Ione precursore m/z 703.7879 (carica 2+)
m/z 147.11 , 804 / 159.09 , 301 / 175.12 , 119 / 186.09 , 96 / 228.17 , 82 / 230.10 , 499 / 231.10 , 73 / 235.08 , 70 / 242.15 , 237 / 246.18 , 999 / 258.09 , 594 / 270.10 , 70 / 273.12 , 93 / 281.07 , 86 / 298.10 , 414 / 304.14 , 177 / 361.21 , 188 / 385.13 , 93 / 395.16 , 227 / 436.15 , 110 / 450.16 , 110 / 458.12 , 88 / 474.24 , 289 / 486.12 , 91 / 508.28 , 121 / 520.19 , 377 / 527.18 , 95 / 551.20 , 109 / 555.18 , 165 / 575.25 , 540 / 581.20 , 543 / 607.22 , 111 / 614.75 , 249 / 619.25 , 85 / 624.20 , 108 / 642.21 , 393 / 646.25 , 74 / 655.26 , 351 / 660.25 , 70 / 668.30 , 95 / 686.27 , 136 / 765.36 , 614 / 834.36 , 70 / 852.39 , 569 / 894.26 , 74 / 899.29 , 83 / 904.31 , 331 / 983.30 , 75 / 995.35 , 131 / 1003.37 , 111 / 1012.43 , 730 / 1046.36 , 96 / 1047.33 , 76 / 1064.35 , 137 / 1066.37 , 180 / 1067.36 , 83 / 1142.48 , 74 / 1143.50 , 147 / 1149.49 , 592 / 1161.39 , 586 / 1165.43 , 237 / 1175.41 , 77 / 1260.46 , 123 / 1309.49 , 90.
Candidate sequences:
- PC(+57.02)HC(+57.02)SPC(+57.02)FDVK [99%]
Elemental formula: C58H87N17O18S3 | Monoisotopic mass: 1405.5577 Da | Mass error: +2.5 ppm | Matched intensity: 67% | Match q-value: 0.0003 | Precursor neutral mass: 1405.561 Da | Order taken from the database: P6-C7
Annotation: y2 = 246.18, y1 = 147.11, y8 = 1012.43, y6 = 765.36, b2 = 258.09, y9 = 1149.49, b9 = 1161.39, y7 = 852.39, b9++ = 581.20, y9++ = 575.25, a2 = 230.10, int(C(+57.02)H) = 298.10, b5 = 642.21, int(PC(+57.02)FD) = 520.19, y10++ = 655.26, y3 = 361.21, b4 = 555.18, b10 = 1260.46, y4 = 508.28, b7++ = 450.16, b5-H2O = 624.20, b8 = 1046.36, a4 = 527.18, b7 = 899.29, y2-H2O = 228.17, y10-H2O++ = 646.25, int(C(+57.02)H-CO) = 270.10

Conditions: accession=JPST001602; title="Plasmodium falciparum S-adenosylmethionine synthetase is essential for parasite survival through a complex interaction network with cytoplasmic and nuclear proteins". Sample details: organism: Plasmodium falciparum; strain: NF54; extract: streptavidin pull-down of biotinylated proteins; method: nanoLC-MS/MS Orbitrap Exploris 480 DDA positive mode. Protein cleavage by trypsin. Tandem mass spectra were obtained by HCD.